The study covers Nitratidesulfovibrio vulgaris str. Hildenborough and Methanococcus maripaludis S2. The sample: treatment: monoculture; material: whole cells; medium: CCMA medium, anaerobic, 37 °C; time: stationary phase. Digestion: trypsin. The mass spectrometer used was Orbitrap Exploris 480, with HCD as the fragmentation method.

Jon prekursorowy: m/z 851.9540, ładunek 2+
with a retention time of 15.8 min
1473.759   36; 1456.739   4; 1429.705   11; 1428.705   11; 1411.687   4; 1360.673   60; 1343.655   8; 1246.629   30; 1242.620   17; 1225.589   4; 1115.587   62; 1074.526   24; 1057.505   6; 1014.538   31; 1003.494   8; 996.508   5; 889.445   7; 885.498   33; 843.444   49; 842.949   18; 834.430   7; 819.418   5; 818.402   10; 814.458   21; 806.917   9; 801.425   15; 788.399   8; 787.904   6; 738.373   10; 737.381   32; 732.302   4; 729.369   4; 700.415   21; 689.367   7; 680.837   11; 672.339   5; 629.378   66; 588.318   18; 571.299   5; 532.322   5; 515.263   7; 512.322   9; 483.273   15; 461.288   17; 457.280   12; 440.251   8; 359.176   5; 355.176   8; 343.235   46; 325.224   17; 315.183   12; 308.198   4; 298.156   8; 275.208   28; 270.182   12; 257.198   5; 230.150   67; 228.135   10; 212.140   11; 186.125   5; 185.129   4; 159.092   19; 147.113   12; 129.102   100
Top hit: TKINMTEANAPAWKK
Conf.: 99%
Modifications: none | Calculated monoisotopic mass: 1701.8872 Da | Explained intensity: 90% | From protein: Tungsten containing formylmethanofuran dehydrogenase, subunit F (fwdF, Q6LXV1) | Protein positions: 331-345 | Measured neutral mass: 1701.893 Da | Stretches of unproven order: none
Explained peaks: 129.10 is y1-H2O, 147.11 is y1, 159.09 is imm. W, 212.14 is b2-H2O, 228.14 is int IN, 230.15 is b2, 257.20 is y2-H2O, 275.21 is y2, 315.18 is int WK, 325.22 is b3-H2O, 343.24 is b3, 355.18 is int PAW, 359.18 is int INM, 440.25 is b4-NH3, 457.28 is b4, 461.29 is y3, 483.27 is int PAWK, 532.32 is y4, 588.32 is b5, 629.38 is y5, 672.34 is b6-NH3, 680.84 is y12 2+, 689.37 is b6, 700.42 is y6, 737.38 is y13 2+, 801.43 is y14 2+, 814.46 is y7, 818.40 is b7, 842.95 is precursor-H2O 2+, 843.44 is precursor-NH3 2+, 885.50 is y8, 889.45 is b8, 1003.49 is b9, 1014.54 is y9, 1057.51 is b10-NH3, 1074.53 is b10, 1115.59 is y10, 1225.59 is b12-NH3, 1242.62 is b12, 1246.63 is y11, 1343.66 is y12-NH3, 1360.67 is y12, 1428.71 is b13, 1429.71 is b13 13C, 1456.74 is y13-NH3, 1473.76 is y13